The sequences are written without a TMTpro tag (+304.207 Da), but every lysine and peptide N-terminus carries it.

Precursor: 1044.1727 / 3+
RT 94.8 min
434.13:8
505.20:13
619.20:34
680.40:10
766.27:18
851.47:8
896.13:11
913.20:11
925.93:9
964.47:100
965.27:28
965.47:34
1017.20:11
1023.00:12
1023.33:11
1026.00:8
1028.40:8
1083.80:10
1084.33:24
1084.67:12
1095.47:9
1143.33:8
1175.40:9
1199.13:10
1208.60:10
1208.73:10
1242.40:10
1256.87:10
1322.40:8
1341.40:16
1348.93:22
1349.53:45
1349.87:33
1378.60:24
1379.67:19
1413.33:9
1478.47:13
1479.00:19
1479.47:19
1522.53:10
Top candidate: LYVGNIPFGITEEAM[Oxidation]M[Oxidation]DFFNAQMR 99%
Mods: oxidation on M15 and oxidation on M16; Chemical formula: C134[13C]7H213N31[15N]2O41S3; Intensity explained: 61%; Source protein: Splicing factor U2AF 65 kDa subunit (U2AF2, P26368); Location: 151-174; Order not shown by the fragments: L1-V3, G4-N5, P7-F8, G9-I10, T11-E12, E13-A14
Ion assignments:
434.13:8 <y3>
505.20:13 <y4>
619.20:34 <y5>
680.40:10 <b3>
766.27:18 <y6>
851.47:8 <b5>
896.13:11 <n/a>
913.20:11 <y7>
925.93:9 <n/a>
964.47:100 <b6>
965.27:28 <b6 M+1>
965.47:34 <n/a>
1017.20:11 <n/a>
1023.00:12 <n/a>
1023.33:11 <n/a>
1026.00:8 <n/a>
1028.40:8 <y8>
1083.80:10 <n/a>
1084.33:24 <y18^2+>
1084.67:12 <n/a>
1095.47:9 <n/a>
1143.33:8 <n/a>
1175.40:9 <y9>
1199.13:10 <n/a>
1208.60:10 <b8>
1208.73:10 <n/a>
1242.40:10 <n/a>
1256.87:10 <b19^2+>
1322.40:8 <y10>
1341.40:16 <n/a>
1348.93:22 <n/a>
1349.53:45 <b21^2+>
1349.87:33 <n/a>
1378.60:24 <b10>
1379.67:19 <b10 M+1>
1413.33:9 <b22^2+>
1478.47:13 <n/a>
1479.00:19 <b23^2+>
1479.47:19 <n/a>
1522.53:10 <y12>

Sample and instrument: Taxonomy: Homo sapiens. Sample details: material: pluripotent stem cell chromatin; extract: anti-PCGF3+5 chromatin immunoprecipitation (RIME). Digested with trypsin. Peptides were fragmented with CID and the spectra were recorded on Orbitrap Fusion Lumos. Fragment tolerance: 0.5 m/z.